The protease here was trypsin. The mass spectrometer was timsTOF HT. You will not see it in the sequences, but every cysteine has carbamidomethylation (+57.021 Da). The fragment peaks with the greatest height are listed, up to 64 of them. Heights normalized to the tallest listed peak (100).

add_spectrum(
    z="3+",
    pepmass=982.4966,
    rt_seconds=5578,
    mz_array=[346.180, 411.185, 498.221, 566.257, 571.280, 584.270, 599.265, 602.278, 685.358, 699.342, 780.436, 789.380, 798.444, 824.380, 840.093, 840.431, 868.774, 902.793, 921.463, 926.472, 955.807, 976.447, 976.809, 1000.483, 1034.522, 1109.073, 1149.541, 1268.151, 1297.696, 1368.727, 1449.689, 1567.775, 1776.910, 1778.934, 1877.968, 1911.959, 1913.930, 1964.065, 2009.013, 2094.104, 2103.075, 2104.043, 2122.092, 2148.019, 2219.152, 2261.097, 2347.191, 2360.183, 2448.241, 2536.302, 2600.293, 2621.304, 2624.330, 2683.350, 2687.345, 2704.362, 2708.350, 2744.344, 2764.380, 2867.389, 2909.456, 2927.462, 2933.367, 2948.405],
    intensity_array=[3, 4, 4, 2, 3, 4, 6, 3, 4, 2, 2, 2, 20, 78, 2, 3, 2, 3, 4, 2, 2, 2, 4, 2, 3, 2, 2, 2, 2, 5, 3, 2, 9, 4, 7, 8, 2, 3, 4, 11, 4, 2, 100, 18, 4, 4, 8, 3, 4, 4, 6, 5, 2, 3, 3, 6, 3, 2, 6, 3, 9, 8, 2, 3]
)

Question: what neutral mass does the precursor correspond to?
2944.468 Da, where the mass equals 3 times (m/z − 1.00728).

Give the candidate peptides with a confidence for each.
MITPELIPSPFAAQGDKDPIPQTSSTGF (prob. 0.99)

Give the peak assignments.
b3 346.180
y4 411.185
y5 498.221
y6 599.265
int(PQTSST) 602.278
b6 685.358
b7-18 780.436
y15(2+) 789.380
b7 798.444
y8 824.380
precursor-17(3+) 976.809
y10 1034.522
y11 1149.541
b24(2+) 1268.151
b12 1297.696
b13 1368.727
y14 1449.689
b17-18 1778.934
b18 1911.959
b19 2009.013
a20 2094.104
b20 2122.092
y21 2148.019
b21 2219.152
y22 2261.097
b22 2347.191
b23 2448.241
y25 2600.293
y26-18 2683.350

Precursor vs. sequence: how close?
Since the calculated m/z is 982.4916, the error works out to +5.1 ppm.

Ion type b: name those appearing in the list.
b3, b6, b7, b12, b13, b18, b19, b20, b21, b22, b23 and b24.

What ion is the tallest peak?
Identity of m/z 2122.092: b20 - the first 20 residues (MITPELIPSPFAAQGDKDPI), charge 1+.

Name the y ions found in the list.
y4, y5, y6, y8, y10, y11, y14, y15, y21, y22 and y25.